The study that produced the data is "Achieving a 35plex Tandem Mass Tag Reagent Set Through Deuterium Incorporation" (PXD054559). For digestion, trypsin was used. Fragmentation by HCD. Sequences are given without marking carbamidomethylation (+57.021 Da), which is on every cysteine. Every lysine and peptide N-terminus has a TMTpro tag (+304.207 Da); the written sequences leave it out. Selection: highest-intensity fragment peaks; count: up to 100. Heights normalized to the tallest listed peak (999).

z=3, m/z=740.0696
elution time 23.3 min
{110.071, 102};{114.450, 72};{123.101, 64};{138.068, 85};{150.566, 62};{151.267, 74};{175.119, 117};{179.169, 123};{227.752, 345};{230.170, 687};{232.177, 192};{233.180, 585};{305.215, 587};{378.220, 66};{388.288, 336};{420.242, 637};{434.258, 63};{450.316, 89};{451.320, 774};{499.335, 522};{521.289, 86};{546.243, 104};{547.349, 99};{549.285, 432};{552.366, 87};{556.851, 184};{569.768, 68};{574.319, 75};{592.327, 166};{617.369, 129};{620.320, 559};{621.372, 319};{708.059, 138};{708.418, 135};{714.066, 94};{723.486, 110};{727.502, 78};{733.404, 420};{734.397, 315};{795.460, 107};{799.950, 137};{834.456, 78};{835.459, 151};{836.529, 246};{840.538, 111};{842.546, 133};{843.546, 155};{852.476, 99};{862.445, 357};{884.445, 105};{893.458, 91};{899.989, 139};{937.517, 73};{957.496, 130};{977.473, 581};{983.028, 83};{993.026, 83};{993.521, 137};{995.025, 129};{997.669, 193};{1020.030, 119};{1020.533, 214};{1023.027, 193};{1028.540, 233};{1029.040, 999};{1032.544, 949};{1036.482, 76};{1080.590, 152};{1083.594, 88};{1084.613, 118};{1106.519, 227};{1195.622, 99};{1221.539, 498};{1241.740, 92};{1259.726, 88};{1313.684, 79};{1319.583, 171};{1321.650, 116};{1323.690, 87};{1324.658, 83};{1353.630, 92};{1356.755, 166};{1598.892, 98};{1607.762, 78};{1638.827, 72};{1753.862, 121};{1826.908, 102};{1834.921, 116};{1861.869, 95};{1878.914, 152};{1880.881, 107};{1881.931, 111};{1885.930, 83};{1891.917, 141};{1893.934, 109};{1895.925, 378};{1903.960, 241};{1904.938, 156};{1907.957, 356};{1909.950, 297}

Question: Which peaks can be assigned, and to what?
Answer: 451.320 is y1, 997.669 is y3, 499.335 is y3^2, 556.851 is y4^2, 1241.740 is y5, 621.372 is y5^2, 1356.755 is y6, 1598.892 is y8, 799.950 is y8^2, 835.459 is y9^2, 899.989 is y10^2, 420.242 is b1, 549.285 is b2, 620.320 is b3, 733.404 is b4, 862.445 is b5, 977.473 is b6, 1106.519 is b7, 1221.539 is b8, 884.445 is b10^2, 521.289 is a2, 592.327 is a3, 834.456 is a5, 734.397 is prec-17^3, 305.215 is cleaved tag

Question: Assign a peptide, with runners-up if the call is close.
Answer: DEALEDEDNKK
Probability correct: 0.99

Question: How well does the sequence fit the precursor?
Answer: The m/z calculates to 740.0722, so the error is -3.5 ppm.

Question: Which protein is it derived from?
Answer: Eukaryotic translation initiation factor 2 subunit 2 (EIF2S2, P20042), residues 143 to 153.

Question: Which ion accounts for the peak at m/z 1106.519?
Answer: m/z 1106.519 is labelled b7, which refers to the first 7 residues (DEALEDE), charge 1+.

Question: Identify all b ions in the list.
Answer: b1, b2, b3, b4, b5, b6, b7, b8 and b10.